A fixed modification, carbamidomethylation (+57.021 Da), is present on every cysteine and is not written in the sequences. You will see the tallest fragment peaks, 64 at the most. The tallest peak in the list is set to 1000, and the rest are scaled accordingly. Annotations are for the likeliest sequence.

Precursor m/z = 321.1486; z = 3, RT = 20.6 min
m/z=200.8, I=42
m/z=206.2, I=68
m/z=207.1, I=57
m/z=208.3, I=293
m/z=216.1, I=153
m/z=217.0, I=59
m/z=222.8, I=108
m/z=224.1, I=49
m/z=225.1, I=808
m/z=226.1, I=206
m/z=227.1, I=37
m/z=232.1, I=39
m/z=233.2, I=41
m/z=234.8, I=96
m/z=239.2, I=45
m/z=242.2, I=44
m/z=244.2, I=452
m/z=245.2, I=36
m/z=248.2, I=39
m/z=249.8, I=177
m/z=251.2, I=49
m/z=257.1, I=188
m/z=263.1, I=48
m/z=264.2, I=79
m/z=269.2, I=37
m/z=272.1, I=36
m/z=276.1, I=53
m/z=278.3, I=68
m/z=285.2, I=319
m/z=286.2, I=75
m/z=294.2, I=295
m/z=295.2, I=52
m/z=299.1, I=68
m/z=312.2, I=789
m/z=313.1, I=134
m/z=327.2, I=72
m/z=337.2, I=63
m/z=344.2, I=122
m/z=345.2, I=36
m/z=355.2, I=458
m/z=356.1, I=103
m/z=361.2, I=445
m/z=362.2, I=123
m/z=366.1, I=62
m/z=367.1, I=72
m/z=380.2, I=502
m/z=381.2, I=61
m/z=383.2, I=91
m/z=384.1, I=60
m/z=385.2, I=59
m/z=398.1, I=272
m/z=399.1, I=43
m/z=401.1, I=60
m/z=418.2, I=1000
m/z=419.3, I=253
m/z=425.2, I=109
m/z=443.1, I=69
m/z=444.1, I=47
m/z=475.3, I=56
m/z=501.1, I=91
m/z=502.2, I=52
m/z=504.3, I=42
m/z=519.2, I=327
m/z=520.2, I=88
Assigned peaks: 361.2 is y2 +WR; 418.2 is y3 +G; 519.2 is y4 +T; 225.1 is b2 +SH; 312.2 is b3 +S; 443.1 is b4 +M; 344.2 is y2-17; 425.2 is b4-18; 362.2 is y2 isotope; 419.3 is y3 isotope; 520.2 is y4 isotope
Best match: SHSMTGWR
Probability correct: 0.99
Close rivals: none in contention
PTMs: none
Monoisotopic mass: 960.4236 Da
Backbone bonds with an ion: 5 of 7
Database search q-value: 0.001
Neutral mass: 960.424 Da
Order not fixed by the main ion series: S1-H2, W7-R8

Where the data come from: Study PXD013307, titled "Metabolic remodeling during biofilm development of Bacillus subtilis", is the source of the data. The biological material was derived from Bacillus subtilis subsp. subtilis NCIB 3610 = ATCC 6051 = DSM 10. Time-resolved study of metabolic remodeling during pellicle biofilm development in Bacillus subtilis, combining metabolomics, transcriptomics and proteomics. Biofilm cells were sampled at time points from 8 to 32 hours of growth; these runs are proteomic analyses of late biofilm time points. Sample details: strain: NCIB 3610; material: pellicle biofilm cells; time: 28 h. Digestion: trypsin. Fragmentation was carried out by HCD. Fragment m/z values are accurate only to about 0.5.